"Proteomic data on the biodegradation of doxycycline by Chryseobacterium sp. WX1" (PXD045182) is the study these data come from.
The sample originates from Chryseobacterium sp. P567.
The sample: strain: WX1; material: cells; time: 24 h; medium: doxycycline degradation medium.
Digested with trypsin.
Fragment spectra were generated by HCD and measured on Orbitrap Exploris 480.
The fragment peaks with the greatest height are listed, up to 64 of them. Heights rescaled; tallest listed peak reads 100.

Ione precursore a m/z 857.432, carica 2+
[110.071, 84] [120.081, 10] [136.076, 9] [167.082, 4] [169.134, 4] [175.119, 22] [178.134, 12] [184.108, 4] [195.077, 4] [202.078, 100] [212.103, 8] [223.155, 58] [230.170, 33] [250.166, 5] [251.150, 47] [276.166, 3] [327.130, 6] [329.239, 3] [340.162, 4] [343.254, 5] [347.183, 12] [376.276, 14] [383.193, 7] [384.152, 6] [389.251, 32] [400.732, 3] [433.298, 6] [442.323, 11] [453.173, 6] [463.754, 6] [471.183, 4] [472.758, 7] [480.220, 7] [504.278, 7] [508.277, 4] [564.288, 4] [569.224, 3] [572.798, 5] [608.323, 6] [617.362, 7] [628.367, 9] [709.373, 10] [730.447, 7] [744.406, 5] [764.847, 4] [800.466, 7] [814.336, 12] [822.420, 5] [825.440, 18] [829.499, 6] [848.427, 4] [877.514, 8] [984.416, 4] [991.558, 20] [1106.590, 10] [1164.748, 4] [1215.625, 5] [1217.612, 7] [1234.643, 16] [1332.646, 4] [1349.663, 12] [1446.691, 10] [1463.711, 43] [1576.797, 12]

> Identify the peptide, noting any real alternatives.
HLNDQDNFLIDTIR 0.99

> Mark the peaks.
110.071 -> immonium H, 120.081 -> immonium F, 175.119 -> y1, 223.155 -> a2, 251.150 -> b2, 347.183 -> b3-H2O, 389.251 -> y3, 480.220 -> b4, 504.278 -> y4, 617.362 -> y5, 730.447 -> y6, 848.427 -> precursor-H2O 2+, 877.514 -> y7, 984.416 -> b8, 991.558 -> y8, 1106.590 -> y9, 1217.612 -> y10-NH3, 1234.643 -> y10, 1332.646 -> y11-NH3, 1349.663 -> y11, 1446.691 -> y12-NH3, 1463.711 -> y12, 1576.797 -> y13

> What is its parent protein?
Type VI secretion system baseplate subunit TssK (EU348_11190, A0A411DMX4, Chryseobacterium indologenes), residues 22 to 35 (other genes whose proteins hold it: 4).

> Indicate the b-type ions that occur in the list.
b2, b4 and b8.

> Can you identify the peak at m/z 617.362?
The peak at m/z 617.362 is y5: the last 5 residues (IDTIR), charge 1+.

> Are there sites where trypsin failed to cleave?
No.